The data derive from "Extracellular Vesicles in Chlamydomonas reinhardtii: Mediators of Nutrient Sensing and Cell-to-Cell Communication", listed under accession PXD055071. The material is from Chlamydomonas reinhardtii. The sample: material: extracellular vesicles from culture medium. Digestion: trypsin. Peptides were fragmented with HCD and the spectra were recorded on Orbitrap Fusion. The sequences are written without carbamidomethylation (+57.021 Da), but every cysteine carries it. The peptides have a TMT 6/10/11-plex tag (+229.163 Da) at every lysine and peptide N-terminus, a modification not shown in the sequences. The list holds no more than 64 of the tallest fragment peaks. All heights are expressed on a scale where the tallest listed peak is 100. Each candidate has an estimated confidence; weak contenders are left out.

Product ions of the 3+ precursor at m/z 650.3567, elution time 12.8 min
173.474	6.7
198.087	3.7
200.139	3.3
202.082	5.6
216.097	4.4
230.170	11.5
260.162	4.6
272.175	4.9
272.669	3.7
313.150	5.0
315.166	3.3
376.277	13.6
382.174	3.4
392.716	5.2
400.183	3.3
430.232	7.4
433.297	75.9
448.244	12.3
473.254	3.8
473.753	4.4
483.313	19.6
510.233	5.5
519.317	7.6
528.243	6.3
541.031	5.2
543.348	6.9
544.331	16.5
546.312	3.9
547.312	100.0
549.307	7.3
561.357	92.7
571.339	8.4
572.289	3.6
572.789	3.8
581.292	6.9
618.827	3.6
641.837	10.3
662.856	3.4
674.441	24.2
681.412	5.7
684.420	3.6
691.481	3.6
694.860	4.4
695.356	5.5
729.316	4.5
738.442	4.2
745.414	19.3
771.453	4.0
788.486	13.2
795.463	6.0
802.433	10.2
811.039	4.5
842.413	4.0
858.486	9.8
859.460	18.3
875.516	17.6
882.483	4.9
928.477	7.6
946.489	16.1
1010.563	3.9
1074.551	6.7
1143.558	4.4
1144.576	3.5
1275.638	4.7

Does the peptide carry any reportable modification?
Yes, specifically oxidation on M1.

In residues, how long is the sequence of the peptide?
Residues: 15.

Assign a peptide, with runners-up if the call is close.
{"M[Oxidation]AVPTGGSQSNIQGK": "confident"}

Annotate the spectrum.
  376.28 y1
  433.30 y2
  561.36 y3
  674.44 y4
  788.49 y5
  875.52 y6
  448.24 b2
  547.31 b3
  745.41 b5
  802.43 b6
  859.46 b7
  946.49 b8
  1074.55 b9
  543.35 y3-H2O
  544.33 y3-NH3
  272.67 y3-NH3²⁺
  771.45 y5-NH3
  858.49 y6-NH3
  430.23 b2-H2O
  483.31 b3-CH4SO
  681.41 b5-CH4SO
  738.44 b6-CH4SO
  795.46 b7-CH4SO
  928.48 b8-H2O
  519.32 a3
  198.09 internal SQ-H2O
  202.08 internal SN
  216.10 internal SQ
  313.15 internal PTGG
  315.17 internal SNI
  400.18 internal PTGGS
  528.24 internal PTGGSQ
  230.17 tag ion

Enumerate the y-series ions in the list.
y1, y2, y3, y4, y5 and y6.

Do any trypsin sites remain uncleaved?
Zero.

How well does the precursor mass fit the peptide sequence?
theoretical_mz=650.3557; error=+1.5 ppm.